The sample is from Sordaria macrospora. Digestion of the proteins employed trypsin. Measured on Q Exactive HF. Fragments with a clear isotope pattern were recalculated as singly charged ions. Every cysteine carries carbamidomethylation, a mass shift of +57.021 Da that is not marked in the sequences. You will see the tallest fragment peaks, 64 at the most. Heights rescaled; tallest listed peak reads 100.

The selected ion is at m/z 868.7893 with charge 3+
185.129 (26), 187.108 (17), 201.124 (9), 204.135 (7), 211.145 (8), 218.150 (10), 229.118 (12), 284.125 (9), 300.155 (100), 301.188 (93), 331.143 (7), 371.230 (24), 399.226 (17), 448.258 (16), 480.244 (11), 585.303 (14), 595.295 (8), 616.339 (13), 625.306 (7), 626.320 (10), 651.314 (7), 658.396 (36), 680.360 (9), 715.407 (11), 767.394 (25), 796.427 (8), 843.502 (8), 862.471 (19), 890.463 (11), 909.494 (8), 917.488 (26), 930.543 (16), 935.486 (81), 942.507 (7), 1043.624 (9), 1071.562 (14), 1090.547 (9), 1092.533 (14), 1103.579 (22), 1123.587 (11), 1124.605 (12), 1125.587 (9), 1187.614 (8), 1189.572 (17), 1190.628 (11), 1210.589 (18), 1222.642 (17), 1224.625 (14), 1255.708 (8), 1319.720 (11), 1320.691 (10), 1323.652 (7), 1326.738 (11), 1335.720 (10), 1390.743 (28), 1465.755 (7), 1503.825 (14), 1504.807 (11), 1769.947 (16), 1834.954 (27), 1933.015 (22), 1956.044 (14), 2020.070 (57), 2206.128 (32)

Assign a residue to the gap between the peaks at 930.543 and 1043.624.
Here the gap is 113.081, a match for leucine or isoleucine (L/I) with its residue mass of 113.084.

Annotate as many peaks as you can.
204.14 is y2, 301.19 is y3, 448.26 is y4, 658.40 is y6, 843.50 is y8, 930.54 is y9, 1043.62 is y10, 1319.72 is y12, 1390.74 is y13, 1503.83 is y14, 917.49 is y17 2+, 1933.02 is y18, 2020.07 is y19, 2206.13 is y20, 1103.58 is y20 2+, 185.13 is b2, 300.16 is b3, 399.23 is b4, 585.30 is b5, 187.11 is y2-NH3, 1255.71 is y12-CH4SO, 1326.74 is y13-CH4SO, 371.23 is a4, 201.12 is int(LS), 211.15 is int(PL), 229.12 is int(ID), 331.14 is int(GCI)

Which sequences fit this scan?
AIDVWSVGCILAEM[+15.9949]LSGKPLFPGK (very strong, 99%)

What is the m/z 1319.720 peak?
The annotation at m/z 1319.720 is y12, which stands for the last 12 residues (EMLSGKPLFPGK), charge 1+.

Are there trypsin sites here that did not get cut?
None.

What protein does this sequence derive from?
Mitogen-activated protein kinase (mak2, A0A8S8ZLN6), residues 203 to 226 (not unique: other genes encoding it, 1).